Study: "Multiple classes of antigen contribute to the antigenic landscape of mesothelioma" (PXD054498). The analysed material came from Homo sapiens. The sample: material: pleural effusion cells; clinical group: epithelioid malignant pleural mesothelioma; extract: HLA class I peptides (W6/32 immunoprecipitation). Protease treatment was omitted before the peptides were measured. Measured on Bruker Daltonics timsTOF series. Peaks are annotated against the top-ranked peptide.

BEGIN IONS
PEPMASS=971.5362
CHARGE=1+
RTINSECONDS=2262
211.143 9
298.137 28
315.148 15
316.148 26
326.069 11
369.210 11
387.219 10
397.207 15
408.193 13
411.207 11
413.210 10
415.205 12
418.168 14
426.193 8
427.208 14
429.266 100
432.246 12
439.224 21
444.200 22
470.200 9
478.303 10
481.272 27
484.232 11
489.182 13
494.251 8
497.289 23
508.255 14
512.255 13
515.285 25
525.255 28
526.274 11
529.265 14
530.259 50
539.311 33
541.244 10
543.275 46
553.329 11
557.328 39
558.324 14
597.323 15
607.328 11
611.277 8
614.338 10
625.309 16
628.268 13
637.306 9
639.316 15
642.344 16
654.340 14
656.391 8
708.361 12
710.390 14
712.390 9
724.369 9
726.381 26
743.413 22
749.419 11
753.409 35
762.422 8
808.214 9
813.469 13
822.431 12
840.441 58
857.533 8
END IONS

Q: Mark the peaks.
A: 429.266 (y4) | 557.328 (y5 +Q) | 656.391 (y6 +V) | 743.413 (y7 +S) | 316.148 (b3 +VES) | 543.275 (b5 +VQ) | 753.409 (b7 +PL) | 840.441 (b8 +S) | 539.311 (y5-H2O) | 397.207 (b4-H2O) | 525.255 (b5-H2O) | 822.431 (b8-H2O) | 515.285 (a5) | 211.143 (internal PL) | 444.200 (internal ESVQ) | 558.324 (y5 M+1)

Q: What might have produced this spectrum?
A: {"VESVQPLSL": "secure"}